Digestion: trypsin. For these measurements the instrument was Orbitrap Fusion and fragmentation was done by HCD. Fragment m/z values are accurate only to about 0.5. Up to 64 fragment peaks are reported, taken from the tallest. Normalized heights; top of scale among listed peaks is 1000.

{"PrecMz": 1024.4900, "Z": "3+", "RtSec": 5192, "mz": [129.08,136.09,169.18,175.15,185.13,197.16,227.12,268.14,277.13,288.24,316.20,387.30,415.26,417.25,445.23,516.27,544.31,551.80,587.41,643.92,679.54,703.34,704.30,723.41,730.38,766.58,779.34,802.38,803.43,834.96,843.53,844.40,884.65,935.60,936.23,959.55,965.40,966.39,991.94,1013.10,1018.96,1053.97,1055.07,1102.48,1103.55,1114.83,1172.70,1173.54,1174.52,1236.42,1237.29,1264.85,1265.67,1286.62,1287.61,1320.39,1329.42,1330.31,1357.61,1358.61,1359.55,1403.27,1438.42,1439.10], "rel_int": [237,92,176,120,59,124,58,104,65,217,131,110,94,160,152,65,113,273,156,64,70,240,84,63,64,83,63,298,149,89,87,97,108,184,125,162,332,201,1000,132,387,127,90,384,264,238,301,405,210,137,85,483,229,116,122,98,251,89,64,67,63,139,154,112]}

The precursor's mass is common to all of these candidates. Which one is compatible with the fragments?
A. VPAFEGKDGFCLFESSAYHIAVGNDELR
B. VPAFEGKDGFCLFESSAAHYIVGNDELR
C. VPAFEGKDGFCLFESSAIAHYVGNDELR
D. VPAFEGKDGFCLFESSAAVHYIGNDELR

Choose C, VPAFEGKDGFCLFESSAIAHYVGNDELR. b and y ions matched to peaks: 20 for A, 20 for B, 26 for C and 19 for D.

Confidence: firm, 99%
What each peak is:
* 175.15 = y1
* 288.24 = y2
* 417.25 = y3
* 703.34 = y6
* 802.38 = y7
* 965.40 = y8
* 1102.48 = y9
* 551.80 = y9++
* 1173.54 = y10
* 587.41 = y10++
* 1286.62 = y11
* 643.92 = y11++
* 1357.61 = y12
* 679.54 = y12++
* 766.58 = y14++
* 1114.83 = y20++
* 1236.42 = y22++
* 1264.85 = y23++
* 843.53 = y23+++
* 1329.42 = y24++
* 935.60 = y25+++
* 1438.42 = y26++
* 991.94 = y27+++
* 197.16 = b2
* 268.14 = b3
* 415.26 = b4
* 544.31 = b5
* 844.40 = b8
* 1053.97 = b20++
* 169.18 = a2
* 516.27 = a5
* 136.09 = imm(Y)
* 704.30 = y6 13C
* 803.43 = y7 13C
* 966.39 = y8 13C
* 1103.55 = y9 13C
* 1174.52 = y10 13C
* 1358.61 = y12 13C